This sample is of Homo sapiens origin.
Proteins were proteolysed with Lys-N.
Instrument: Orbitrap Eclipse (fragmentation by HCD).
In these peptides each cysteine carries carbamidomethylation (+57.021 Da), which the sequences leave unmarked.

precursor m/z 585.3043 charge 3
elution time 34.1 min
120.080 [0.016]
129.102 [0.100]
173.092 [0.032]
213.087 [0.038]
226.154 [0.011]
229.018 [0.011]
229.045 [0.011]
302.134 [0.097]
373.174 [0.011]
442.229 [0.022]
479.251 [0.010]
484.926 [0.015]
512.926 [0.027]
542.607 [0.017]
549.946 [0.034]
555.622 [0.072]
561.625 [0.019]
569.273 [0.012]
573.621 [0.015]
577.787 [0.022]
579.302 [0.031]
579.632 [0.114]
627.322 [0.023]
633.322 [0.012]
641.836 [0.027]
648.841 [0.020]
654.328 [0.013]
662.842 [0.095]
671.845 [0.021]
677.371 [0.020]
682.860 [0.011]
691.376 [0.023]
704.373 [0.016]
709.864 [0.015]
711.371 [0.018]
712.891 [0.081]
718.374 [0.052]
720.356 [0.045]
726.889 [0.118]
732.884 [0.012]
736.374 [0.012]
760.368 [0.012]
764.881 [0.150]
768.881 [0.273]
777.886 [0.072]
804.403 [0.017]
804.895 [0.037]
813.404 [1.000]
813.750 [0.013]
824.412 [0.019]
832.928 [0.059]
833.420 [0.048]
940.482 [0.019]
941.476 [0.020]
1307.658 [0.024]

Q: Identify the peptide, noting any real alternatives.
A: KPGECLRVRGEVAPDA
Certainty: 99%

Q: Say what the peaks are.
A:
int PD	213.087
b2	226.154
y3	302.134
y4	373.174
y15^3	542.607
precursor-H2O^3	579.302
precursor-NH3^3	579.632
b11-NH3^2	633.322
b11^2	641.836
y12-H2O^2	662.842
y12^2	671.845
b12-NH3^2	682.860
b12^2	691.376
b13-NH3^2	718.374
b13^2	726.889
y13^2	736.374
y14^2	764.881
y15-H2O^2	804.403
y15-NH3^2	804.895
y15^2	813.404
b7-NH3	824.412
b15^2	832.928